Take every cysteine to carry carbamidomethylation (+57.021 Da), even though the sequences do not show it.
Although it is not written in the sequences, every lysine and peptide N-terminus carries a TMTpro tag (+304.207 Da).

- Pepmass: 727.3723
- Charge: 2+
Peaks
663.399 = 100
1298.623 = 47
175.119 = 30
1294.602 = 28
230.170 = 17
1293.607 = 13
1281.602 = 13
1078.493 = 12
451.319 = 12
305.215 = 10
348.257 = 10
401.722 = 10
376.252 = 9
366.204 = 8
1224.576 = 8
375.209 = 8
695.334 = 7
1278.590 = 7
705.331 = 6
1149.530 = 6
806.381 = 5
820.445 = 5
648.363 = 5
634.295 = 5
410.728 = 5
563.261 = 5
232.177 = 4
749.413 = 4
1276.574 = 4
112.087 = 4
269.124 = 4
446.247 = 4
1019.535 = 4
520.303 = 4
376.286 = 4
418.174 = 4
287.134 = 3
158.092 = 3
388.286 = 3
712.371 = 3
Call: AGSQTAAGAMER
Confidence: 0.99
Not ruled out: none
Modified residues: only the fixed ones
Molecular formula: C52[13C]7H101N17[15N]2O21S
Calculated mass: 1452.7316 Da
Precursor error: -1.0 ppm
Share of listed intensity explained: 29%
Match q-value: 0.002
Source protein: 2',5'-phosphodiesterase 12 (PDE12, Q6L8Q7)
Termini: one end was not made by the enzyme
Fragment ions: 112.09 = imm(R-NH3), 158.09 = y1-NH3, 175.12 = y1, 287.13 = y2-NH3, 305.22 = tag ion, 348.26 = a1, 376.25 = b1, 418.17 = y3-NH3, 520.30 = b3, 563.26 = y5, 634.30 = y6, 648.36 = b4, 705.33 = y7, 749.41 = b5, 806.38 = y8, 820.45 = b6, 1019.54 = b9, 1078.49 = y11

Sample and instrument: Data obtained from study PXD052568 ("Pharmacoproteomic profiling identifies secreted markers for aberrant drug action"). Organism: Homo sapiens. Conditions of this sample: strain: HepaRG. The digesting enzyme was trypsin.